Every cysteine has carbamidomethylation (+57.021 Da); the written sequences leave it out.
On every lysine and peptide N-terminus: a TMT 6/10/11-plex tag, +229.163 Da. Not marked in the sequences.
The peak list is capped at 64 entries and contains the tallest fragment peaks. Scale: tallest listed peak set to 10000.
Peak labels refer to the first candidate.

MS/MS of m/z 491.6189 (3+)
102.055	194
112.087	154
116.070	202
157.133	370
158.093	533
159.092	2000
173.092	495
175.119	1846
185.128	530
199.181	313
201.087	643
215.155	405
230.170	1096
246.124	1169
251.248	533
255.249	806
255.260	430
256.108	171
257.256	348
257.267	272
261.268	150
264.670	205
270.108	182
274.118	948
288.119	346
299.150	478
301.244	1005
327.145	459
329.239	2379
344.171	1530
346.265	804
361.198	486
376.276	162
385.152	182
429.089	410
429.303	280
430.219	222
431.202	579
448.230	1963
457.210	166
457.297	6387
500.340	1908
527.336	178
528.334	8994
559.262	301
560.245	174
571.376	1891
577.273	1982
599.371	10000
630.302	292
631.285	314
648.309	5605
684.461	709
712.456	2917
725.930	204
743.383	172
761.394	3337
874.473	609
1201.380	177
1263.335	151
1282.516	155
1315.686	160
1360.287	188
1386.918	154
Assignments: y1+ (175.12); y2+ (361.20); y3+ (448.23); y4+ (577.27); y5+ (648.31); y6+ (761.39); y7+ (874.47); b1+ (329.24); b2+ (457.30); b3+ (528.33); b4+ (599.37); b5+ (712.46); y1-NH3+ (158.09); y2-NH3+ (344.17); y3-H2O+ (430.22); y3-NH3+ (431.20); y4-H2O+ (559.26); y4-NH3+ (560.25); y5-H2O+ (630.30); y5-NH3+ (631.29); y6-H2O+ (743.38); a1+ (301.24); a2+ (429.30); a3+ (500.34); a4+ (571.38); a5+ (684.46); internal-AI-CO (157.13); internal-AE-CO (173.09); internal-AI (185.13); internal-AE (201.09); internal-SW-CO (246.12); internal-SW-H2O (256.11); internal-AES-H2O (270.11); internal-SW (274.12); internal-AES (288.12); immonium E (102.06); immonium R-NH3 (112.09); immonium W (159.09); cleaved tag (230.17)
Best candidate: VQAAIIAESWR
Confidence: high
Calculated monoisotopic mass: 1471.8350 Da | Precursor error: -0.1 ppm | Cleavages seen: 10 of 10 | Protein: Crystallin, lambda 1 (A0A3Q2D7C1) | Taxon: Cyprinodon variegatus

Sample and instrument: The sample was taken from Cyprinodon variegatus. Experimental condition: run type: fraction series; material: liver; sex: male; TMT mix: 5 ethinyl estradiol 100 ng/L pools and 5 solvent control (DMSO) pools; time: 7 days exposure. The peptides come from proteins digested with trypsin. For these measurements the instrument was LTQ Orbitrap Elite.